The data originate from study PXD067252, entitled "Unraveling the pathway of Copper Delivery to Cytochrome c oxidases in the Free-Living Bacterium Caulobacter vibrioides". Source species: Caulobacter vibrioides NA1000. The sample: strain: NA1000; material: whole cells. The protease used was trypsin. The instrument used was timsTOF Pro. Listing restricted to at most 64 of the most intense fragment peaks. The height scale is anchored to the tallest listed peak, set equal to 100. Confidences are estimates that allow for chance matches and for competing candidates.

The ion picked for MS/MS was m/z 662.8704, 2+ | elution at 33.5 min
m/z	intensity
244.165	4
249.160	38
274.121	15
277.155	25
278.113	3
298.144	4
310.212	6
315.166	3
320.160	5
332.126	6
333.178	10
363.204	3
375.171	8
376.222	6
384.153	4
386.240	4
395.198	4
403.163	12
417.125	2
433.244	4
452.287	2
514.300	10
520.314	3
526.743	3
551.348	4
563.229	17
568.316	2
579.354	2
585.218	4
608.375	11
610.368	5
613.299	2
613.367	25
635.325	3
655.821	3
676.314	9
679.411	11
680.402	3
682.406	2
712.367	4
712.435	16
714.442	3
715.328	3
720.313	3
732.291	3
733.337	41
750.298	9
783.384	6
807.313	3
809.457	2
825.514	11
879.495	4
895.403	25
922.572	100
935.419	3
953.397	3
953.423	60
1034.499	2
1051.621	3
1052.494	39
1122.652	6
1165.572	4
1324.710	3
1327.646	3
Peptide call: AMAEPLVVQAAPK, confident
Modifications: none
Calculated monoisotopic mass: 1323.7221 Da
Explained intensity: 38%
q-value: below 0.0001
Protein: Penicillin-binding protein 1A (pbpY, A0A0H3C958)
Position in protein: 252-264
Precursor neutral mass: 1323.726 Da
Marked peaks: y2 (244.17); y4 (386.24); y5 (514.30); y6 (613.37); y7 (712.44); y8 (825.51); y9 (922.57); y10 (1051.62); y11 (1122.65); b3 (274.12); b4 (403.16); b6 (613.30); b7 (712.37); a4 (375.17); int(PLV) (310.21); int(MAE) (332.13); int(PLVVQA) (608.38)